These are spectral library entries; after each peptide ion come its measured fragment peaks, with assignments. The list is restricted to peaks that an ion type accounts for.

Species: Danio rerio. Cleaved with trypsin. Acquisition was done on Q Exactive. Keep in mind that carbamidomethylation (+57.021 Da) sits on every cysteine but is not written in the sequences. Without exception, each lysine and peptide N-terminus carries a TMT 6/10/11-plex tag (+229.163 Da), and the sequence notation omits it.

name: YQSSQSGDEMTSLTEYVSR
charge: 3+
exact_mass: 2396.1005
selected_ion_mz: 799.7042
peaks:
- mz: 102.0555
  intensity: 197
  assignment: "E immonium"
- mz: 104.0535
  intensity: 251
  assignment: "M immonium"
- mz: 136.0759
  intensity: 231
  assignment: "Y immonium"
- mz: 175.1192
  intensity: 562
  assignment: "y1+"
- mz: 230.1705
  intensity: 770
  assignment: "whole tag"
- mz: 245.0773
  intensity: 555
  assignment: "int(DE)"
- mz: 260.0868
  intensity: 196
  assignment: "int(SGD)"
- mz: 262.1516
  intensity: 539
  assignment: "y2+"
- mz: 361.2161
  intensity: 195
  assignment: "y3+"
- mz: 393.2345
  intensity: 256
  assignment: "b1+"
- mz: 521.2935
  intensity: 983
  assignment: "b2+"
- mz: 524.2845
  intensity: 512
  assignment: "y4+"
- mz: 580.3278
  intensity: 216
  assignment: "a3+"
- mz: 608.3227
  intensity: 556
  assignment: "b3+"
- mz: 653.3238
  intensity: 254
  assignment: "y5+"
- mz: 695.3561
  intensity: 820
  assignment: "b4+"
- mz: 754.3738
  intensity: 762
  assignment: "y6+"
- mz: 805.4023
  intensity: 180
  assignment: "b5-H2O+"
- mz: 823.4147
  intensity: 814
  assignment: "b5+"
- mz: 867.4567
  intensity: 628
  assignment: "y7+"
- mz: 954.4869
  intensity: 999
  assignment: "y8+"
- mz: 967.4657
  intensity: 231
  assignment: "b7+"
- mz: 1055.5339
  intensity: 834
  assignment: "y9+"
- mz: 1065.4659
  intensity: 219
  assignment: "b8-NH3+"
- mz: 1082.4950
  intensity: 681
  assignment: "b8+"
- mz: 1186.5793
  intensity: 284
  assignment: "y10+"
- mz: 1211.5382
  intensity: 632
  assignment: "b9+"
Estimated probability: 0.99

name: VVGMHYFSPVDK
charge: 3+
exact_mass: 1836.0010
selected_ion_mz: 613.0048
peaks:
- mz: 110.0718
  intensity: 999
  assignment: "H immonium"
- mz: 120.0812
  intensity: 123
  assignment: "F immonium"
- mz: 136.0758
  intensity: 255
  assignment: "Y immonium"
- mz: 230.1702
  intensity: 507
  assignment: "whole tag"
- mz: 329.2383
  intensity: 130
  assignment: "b1+"
- mz: 376.2760
  intensity: 426
  assignment: "y1+"
- mz: 377.2180
  intensity: 139
  assignment: "b5++"
- mz: 485.3287
  intensity: 410
  assignment: "b3+"
- mz: 491.3029
  intensity: 134
  assignment: "y2+"
- mz: 588.3747
  intensity: 177
  assignment: "a4+"
- mz: 590.3715
  intensity: 54
  assignment: "y3+"
- mz: 616.3696
  intensity: 662
  assignment: "b4+"
- mz: 687.4249
  intensity: 233
  assignment: "y4+"
- mz: 753.4300
  intensity: 132
  assignment: "b5+"
- mz: 774.4576
  intensity: 49
  assignment: "y5+"
- mz: 921.5208
  intensity: 40
  assignment: "y6+"
Estimated probability: 0.99

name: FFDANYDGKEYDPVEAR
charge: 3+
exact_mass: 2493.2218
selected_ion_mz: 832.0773
peaks:
- mz: 120.0812
  intensity: 46
  assignment: "F immonium"
- mz: 136.0760
  intensity: 80
  assignment: "Y immonium"
- mz: 158.0925
  intensity: 89
  assignment: "y1-NH3+"
- mz: 169.1334
  intensity: 83
  assignment: "int(PV-CO)"
- mz: 175.1190
  intensity: 196
  assignment: "y1+"
- mz: 197.1291
  intensity: 41
  assignment: "int(PV)"
- mz: 230.1704
  intensity: 539
  assignment: "whole tag"
- mz: 246.1561
  intensity: 399
  assignment: "y2+"
- mz: 326.1711
  intensity: 42
  assignment: "int(PVE)"
- mz: 349.2443
  intensity: 97
  assignment: "a1+"
- mz: 377.2389
  intensity: 119
  assignment: "b1+"
- mz: 524.3078
  intensity: 37
  assignment: "b2+"
- mz: 554.2949
  intensity: 106
  assignment: "y5-NH3+"
- mz: 571.3199
  intensity: 999
  assignment: "y5+"
- mz: 639.3353
  intensity: 281
  assignment: "b3+"
- mz: 710.3748
  intensity: 41
  assignment: "b4+"
- mz: 962.4628
  intensity: 39
  assignment: "b12++"
- mz: 1102.5090
  intensity: 104
  assignment: "b7+"
Estimated probability: 0.99